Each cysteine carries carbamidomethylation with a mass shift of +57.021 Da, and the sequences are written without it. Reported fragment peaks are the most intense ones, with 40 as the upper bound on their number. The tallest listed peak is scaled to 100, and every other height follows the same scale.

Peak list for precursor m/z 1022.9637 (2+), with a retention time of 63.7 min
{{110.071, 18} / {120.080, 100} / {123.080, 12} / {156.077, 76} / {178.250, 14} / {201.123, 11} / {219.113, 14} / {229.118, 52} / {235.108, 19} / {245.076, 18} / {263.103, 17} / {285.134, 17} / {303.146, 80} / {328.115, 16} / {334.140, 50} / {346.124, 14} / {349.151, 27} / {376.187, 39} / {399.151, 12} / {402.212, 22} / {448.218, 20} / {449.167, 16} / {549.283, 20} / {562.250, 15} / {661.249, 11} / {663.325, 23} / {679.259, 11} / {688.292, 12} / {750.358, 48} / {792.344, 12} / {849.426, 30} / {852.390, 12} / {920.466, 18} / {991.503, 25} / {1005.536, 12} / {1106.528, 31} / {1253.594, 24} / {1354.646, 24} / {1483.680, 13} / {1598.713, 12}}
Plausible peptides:
- LDFADETFDAAVSNFVFH, probability 0.99
Mass error: -4.2 ppm
Backbone bonds with an ion: 16 of 17
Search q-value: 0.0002
Residues whose order the peaks leave open: L1-D2
Annotated peaks: 156.077 = y1 +H | 303.146 = y2 +F | 402.212 = y3 +V | 549.283 = y4 +F | 663.325 = y5 +N | 750.358 = y6 +S | 849.426 = y7 +V | 920.466 = y8 +A | 991.503 = y9 +A | 1106.528 = y10 +D | 1253.594 = y11 +F | 1354.646 = y12 +T | 1483.680 = y13 +E | 1598.713 = y14 +D | 229.118 = b2 +LD | 376.187 = b3 +F | 562.250 = b5 +AD | 792.344 = b7 +ET | 285.134 = y2-H2O | 201.123 = a2 | 219.113 = int. FA | 235.108 = int. DF-CO | 245.076 = int. DE | 263.103 = int. DF | 328.115 = int. DET-H2O | 334.140 = int. DFA | 346.124 = int. DET | 349.151 = int. SNF | 448.218 = int. VSNF | 449.167 = int. DFAD | 110.071 = Imm-H | 120.080 = Imm-F

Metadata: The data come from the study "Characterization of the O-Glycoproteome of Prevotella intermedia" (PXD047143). The sample was taken from Prevotella intermedia ATCC 25611 = DSM 20706. The protein sample was treated with trypsin for digestion. The peptides were measured on Orbitrap Fusion Lumos.